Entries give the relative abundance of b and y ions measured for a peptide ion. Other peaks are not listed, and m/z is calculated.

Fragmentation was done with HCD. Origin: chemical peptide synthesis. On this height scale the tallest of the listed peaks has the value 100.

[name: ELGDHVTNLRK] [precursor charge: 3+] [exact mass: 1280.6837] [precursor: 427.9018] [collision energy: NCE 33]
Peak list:
m/z: 147.1128 h: 4 id: y1+
m/z: 208.6526 h: 3 id: y3++
m/z: 243.1339 h: 3 id: b2+
m/z: 265.6741 h: 3 id: y4++
m/z: 303.2139 h: 9 id: y2+
m/z: 316.1979 h: 6 id: y5++
m/z: 365.7321 h: 6 id: y6++
m/z: 416.2980 h: 16 id: y3+
m/z: 434.2616 h: 60 id: y7++
m/z: 491.7751 h: 11 id: y8++
m/z: 520.2858 h: 100 id: y9++
m/z: 530.3409 h: 24 id: y4+
m/z: 568.2964 h: 6 id: b10++
m/z: 576.8278 h: 10 id: y10++
m/z: 631.3886 h: 67 id: y5+
m/z: 730.4570 h: 30 id: y6+

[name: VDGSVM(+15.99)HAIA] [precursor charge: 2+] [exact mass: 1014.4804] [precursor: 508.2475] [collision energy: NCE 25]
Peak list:
m/z: 203.1390 h: 15 id: y2+
m/z: 215.1026 h: 79 id: b2+
m/z: 272.1241 h: 13 id: b3+
m/z: 359.1561 h: 9 id: b4+
m/z: 371.6631 h: 3 id: b7++
m/z: 401.1998 h: 9 id: y8++
m/z: 407.1816 h: 46 id: b8++
m/z: 411.2350 h: 7 id: y4+
m/z: 458.7133 h: 6 id: y9++
m/z: 463.7237 h: 31 id: b9++
m/z: 558.2704 h: 17 id: y5+
m/z: 657.3389 h: 16 id: y6+
m/z: 742.3188 h: 3 id: b7+
m/z: 744.3709 h: 11 id: y7+
m/z: 801.3923 h: 100 id: y8+
m/z: 813.3560 h: 46 id: b8+
m/z: 916.4193 h: 87 id: y9+
m/z: 926.4400 h: 9 id: b9+

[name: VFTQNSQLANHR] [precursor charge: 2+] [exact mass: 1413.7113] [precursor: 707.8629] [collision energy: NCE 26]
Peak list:
m/z: 175.1190 h: 10 id: y1+
m/z: 247.1441 h: 24 id: b2+
m/z: 312.1779 h: 15 id: y2+
m/z: 348.1918 h: 9 id: b3+
m/z: 426.2208 h: 22 id: y3+
m/z: 470.2414 h: 5 id: y8++
m/z: 476.2504 h: 2 id: b4+
m/z: 497.2579 h: 25 id: y4+
m/z: 534.2707 h: 12 id: y9++
m/z: 584.7945 h: 100 id: y10++
m/z: 590.2933 h: 7 id: b5+
m/z: 610.3420 h: 21 id: y5+
m/z: 658.3287 h: 32 id: y11++
m/z: 677.3253 h: 3 id: b6+
m/z: 738.4006 h: 17 id: y6+
m/z: 805.3839 h: 2 id: b7+
m/z: 825.4326 h: 27 id: y7+
m/z: 918.4680 h: 5 id: b8+
m/z: 939.4755 h: 42 id: y8+
m/z: 1067.5341 h: 16 id: y9+
m/z: 1103.5480 h: 2 id: b10+
m/z: 1168.5818 h: 24 id: y10+
m/z: 1240.6069 h: 3 id: b11+

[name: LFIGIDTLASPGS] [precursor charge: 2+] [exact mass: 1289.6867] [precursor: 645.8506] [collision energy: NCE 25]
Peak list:
m/z: 106.0499 h: 3 id: y1+
m/z: 260.1241 h: 100 id: y3+
m/z: 261.1598 h: 20 id: b2+
m/z: 347.1561 h: 29 id: y4+
m/z: 374.2438 h: 4 id: b3+
m/z: 418.1932 h: 4 id: y5+
m/z: 431.2653 h: 9 id: b4+
m/z: 531.2773 h: 6 id: y6+
m/z: 544.3494 h: 5 id: b5+
m/z: 632.3250 h: 1 id: y7+
m/z: 659.3763 h: 2 id: b6+
m/z: 747.3519 h: 3 id: y8+
m/z: 760.4240 h: 7 id: b7+
m/z: 873.5081 h: 5 id: b8+
m/z: 917.4575 h: 3 id: y10+
m/z: 944.5452 h: 6 id: b9+
m/z: 1030.5415 h: 2 id: y11+
m/z: 1031.5771 h: 8 id: b10+

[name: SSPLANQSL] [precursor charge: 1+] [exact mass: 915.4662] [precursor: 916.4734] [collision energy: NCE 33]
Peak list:
m/z: 132.1019 h: 14 id: y1+
m/z: 175.0713 h: 3 id: b2+
m/z: 219.1339 h: 9 id: y2+
m/z: 272.1241 h: 40 id: b3+
m/z: 347.1925 h: 27 id: y3+
m/z: 385.2082 h: 64 id: b4+
m/z: 456.2453 h: 58 id: b5+
m/z: 461.2354 h: 24 id: y4+
m/z: 532.2725 h: 13 id: y5+
m/z: 570.2882 h: 27 id: b6+
m/z: 698.3468 h: 20 id: b7+
m/z: 742.4094 h: 100 id: y7+
m/z: 785.3788 h: 3 id: b8+
m/z: 829.4414 h: 1 id: y8+